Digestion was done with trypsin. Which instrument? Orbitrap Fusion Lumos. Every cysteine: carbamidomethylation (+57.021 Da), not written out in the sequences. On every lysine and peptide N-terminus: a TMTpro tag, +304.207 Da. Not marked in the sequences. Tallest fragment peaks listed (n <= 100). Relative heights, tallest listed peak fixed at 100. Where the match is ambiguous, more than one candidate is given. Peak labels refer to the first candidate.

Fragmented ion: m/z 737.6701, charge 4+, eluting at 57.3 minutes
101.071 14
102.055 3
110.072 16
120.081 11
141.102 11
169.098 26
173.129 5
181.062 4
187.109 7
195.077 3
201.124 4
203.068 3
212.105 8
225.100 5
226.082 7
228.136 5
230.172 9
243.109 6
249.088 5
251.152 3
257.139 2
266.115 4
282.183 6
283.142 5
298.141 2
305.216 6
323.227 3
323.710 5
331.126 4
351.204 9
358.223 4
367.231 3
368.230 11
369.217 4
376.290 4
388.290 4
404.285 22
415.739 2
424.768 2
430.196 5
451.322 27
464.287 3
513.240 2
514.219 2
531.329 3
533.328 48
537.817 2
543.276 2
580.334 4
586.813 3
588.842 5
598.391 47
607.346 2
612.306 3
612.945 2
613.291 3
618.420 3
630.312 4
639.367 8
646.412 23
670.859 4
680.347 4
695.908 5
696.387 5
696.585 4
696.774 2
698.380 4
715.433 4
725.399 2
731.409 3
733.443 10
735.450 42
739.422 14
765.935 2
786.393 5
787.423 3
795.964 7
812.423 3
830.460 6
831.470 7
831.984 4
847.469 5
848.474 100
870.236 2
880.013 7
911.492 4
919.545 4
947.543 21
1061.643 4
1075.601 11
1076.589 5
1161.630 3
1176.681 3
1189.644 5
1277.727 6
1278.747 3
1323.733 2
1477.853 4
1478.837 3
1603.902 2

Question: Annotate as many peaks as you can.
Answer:
451.32	y1
598.39	y2
735.45	y3
368.23	y3++
424.77	y4++
1061.64	y6
531.33	y6++
1176.68	y7
588.84	y7++
1277.73	y8
639.37	y8++
695.91	y9++
1477.85	y10
739.42	y10++
795.96	y11++
880.01	y13++
404.29	b1
533.33	b2
646.41	b3
733.44	b4
848.47	b5
947.54	b6
1075.60	b7
1189.64	b8
580.33	y7-NH3++
715.43	b4-H2O
830.46	b5-H2O
376.29	a1
618.42	a3
919.55	a6
141.10	int(PA-CO)
169.10	int(PA)
173.13	int(LS-CO)
201.12	int(LS)
203.07	int(SD)
212.11	int(NP)
228.14	int(VQ)
243.11	int(QN)
251.15	int(LH)
282.18	int(PAI)
283.14	int(NPA)
331.13	int(TDN)
369.22	int(PAIS)
430.20	int(SDVQ)
101.07	Q immonium
102.06	E immonium
110.07	H immonium
120.08	F immonium
305.22	intact tag

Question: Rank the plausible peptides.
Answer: {"VELSDVQNPAISITDNVLHFK": "99%"}

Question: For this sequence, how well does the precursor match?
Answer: theoretical_mz=737.6651; error=+6.8 ppm.

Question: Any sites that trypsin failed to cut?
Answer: The peptide contains none.

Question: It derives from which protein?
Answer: Very-long-chain (3R)-3-hydroxyacyl-CoA dehydratase 3 (Hacd3, Q8K2C9), residues 23 to 43.

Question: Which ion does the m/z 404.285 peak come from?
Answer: Identity of m/z 404.285: b1 - the first residue (V), charge 1+.